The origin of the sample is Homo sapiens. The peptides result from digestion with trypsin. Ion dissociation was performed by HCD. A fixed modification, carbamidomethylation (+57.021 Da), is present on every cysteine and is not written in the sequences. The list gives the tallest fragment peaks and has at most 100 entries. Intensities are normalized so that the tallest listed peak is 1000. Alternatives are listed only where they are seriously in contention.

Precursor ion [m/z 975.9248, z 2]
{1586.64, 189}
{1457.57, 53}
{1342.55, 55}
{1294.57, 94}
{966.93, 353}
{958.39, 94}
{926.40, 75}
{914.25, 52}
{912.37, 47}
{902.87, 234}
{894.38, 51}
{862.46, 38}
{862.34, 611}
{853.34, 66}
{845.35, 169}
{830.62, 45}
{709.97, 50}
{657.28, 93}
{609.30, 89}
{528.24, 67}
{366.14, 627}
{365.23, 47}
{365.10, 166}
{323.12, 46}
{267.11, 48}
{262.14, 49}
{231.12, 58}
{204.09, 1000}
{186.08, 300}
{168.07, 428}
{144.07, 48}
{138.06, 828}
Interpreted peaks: 262.14 y2+; 365.23 b3+; 528.24 y4+; 609.30 b5+; 657.28 y5+; 845.35 b14++; 853.34 y14-H2O++; 862.34 y14++; 902.87 b15++; 926.40 y15++; 958.39 y8+; 966.93 p-H2O++; 1294.57 b11+; 1342.55 y11+; 1457.57 y12+; 1586.64 y13+
Possible peptides:
1. VKHEDQQQGEDEHQ[+0.9840]DK (0.99)
Mass error: -0.0 ppm
Share of listed intensity explained: 38%
Order taken from the database: G9-D11, H13-Q14